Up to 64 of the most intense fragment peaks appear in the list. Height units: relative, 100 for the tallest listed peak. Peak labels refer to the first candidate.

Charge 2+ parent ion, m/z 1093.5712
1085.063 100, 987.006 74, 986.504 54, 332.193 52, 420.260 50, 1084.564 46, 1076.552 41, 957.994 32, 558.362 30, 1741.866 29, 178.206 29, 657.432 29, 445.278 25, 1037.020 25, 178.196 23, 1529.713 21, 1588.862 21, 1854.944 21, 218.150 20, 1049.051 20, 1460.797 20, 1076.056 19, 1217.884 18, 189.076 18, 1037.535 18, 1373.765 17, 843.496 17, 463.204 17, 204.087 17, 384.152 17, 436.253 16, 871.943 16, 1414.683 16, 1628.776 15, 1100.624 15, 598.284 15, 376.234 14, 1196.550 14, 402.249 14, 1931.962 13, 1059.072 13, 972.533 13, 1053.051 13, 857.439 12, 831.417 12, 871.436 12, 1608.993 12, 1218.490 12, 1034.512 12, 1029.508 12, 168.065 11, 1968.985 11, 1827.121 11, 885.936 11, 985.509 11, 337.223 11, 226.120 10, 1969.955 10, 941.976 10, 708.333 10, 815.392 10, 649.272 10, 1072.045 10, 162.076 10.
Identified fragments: y2 = 218.150; y3 = 332.193; y4 = 445.278; y5 = 558.362; y6 = 657.432; y8 = 843.496; y9 = 972.533; y10 = 1100.624; y13 = 1373.765; y14 = 1460.797; y16 = 1588.862; y20++ = 957.994; y21++ = 986.504; y22++ = 1037.020; b7 = 598.284; b16 = 1414.683; b17 = 1529.713; b18 = 1628.776; b19 = 1741.866; b19++ = 871.436; b20 = 1854.944; b21 = 1968.985; b22++ = 1049.051; y18-H2O++ = 871.943; b9-H2O = 708.333; precursor-H2O++ = 1084.564; precursor-NH3++ = 1085.063; internal PGGDG = 384.152; y21++ iso1 = 987.006
Best candidate: LTGPGGDGASTTAKEADVLLNKA, probability 0.99
Elemental formula: C92H156N26O35 | Calculated monoisotopic mass: 2185.1226 Da | Precursor mass error: +2.4 ppm | Share of listed intensity explained: 59% | Cleavages seen: 16 of 22 | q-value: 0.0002 | From protein: Uncharacterized protein (LOC112272658, A0A2K1IX92) | Residues: 93-115 | Protein's organism: Physcomitrium patens | Neutral mass: 2185.128 Da | Residues the ladder does not order: P4-D7, G8-A9, T11-A13

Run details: Species: Physcomitrium patens. Recorded for this sample: material: gametophore; extract: endogenous peptides. The experiment did not involve protease digestion of the sample. Fragmentation by HCD; spectra measured on Q Exactive HF.